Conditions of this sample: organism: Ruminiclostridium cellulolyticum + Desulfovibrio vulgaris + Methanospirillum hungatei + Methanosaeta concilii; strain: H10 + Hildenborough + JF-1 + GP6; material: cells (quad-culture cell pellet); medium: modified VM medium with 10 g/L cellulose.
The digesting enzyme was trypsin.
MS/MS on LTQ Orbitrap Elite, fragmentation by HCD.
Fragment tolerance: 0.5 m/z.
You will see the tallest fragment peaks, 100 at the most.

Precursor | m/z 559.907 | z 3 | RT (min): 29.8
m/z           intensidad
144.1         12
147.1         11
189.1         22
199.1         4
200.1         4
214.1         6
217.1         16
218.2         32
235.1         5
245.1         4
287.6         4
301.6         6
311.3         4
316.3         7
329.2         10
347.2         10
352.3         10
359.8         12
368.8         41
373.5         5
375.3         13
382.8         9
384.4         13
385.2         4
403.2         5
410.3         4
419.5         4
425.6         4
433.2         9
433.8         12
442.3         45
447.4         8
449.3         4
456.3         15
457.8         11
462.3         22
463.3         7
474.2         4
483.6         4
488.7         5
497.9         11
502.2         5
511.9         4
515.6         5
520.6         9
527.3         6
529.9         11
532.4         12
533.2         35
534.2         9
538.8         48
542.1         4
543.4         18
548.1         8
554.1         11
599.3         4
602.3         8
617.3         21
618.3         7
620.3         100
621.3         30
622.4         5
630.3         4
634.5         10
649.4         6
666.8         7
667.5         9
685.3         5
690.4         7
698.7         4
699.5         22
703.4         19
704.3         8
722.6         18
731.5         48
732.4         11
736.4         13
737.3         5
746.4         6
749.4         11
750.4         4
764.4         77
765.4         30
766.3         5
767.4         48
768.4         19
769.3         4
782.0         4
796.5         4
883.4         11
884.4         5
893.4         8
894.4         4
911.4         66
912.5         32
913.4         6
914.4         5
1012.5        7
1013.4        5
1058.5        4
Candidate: DTERDFFM(ox)SADEAK
Confidence in the match: 0.99
Mods: oxidation on M8; Monoisotopic mass: 1676.6988 Da; Intensity explained: 60%; Bonds covered: 12 of 13; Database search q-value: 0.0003; Source protein: ATP-dependent Clp protease proteolytic subunit (clpP, B8I8F5); Order not fixed by the main ion series: E3-R4
Matched peaks:
147.1	y1+
189.1	a2+
199.1	b2-H2O+
217.1	b2+
218.2	y2+
329.2	y3-H2O+
347.2	y3+
375.3	y7-H2O++
382.8	b6++
384.4	y7++
447.4	b7-H2O++
456.3	b7++
457.8	y8++
462.3	y4+
463.3	y4+ isotope
502.2	b4+
529.9	b8++
533.2	y5+
534.2	y5+ isotope
554.1	p-H2O+++
599.3	b5-H2O+
602.3	y6-H2O+
617.3	b5+
618.3	b5+ isotope
620.3	y6+
621.3	y6+ isotope
731.5	y12++
736.4	a6+
746.4	b6-H2O+
749.4	y7-H2O+
764.4	b6+
765.4	b6+ isotope
767.4	y7+
768.4	y7+ isotope
782.0	y13++
893.4	b7-H2O+
911.4	b7+
912.5	b7+ isotope
1058.5	b8+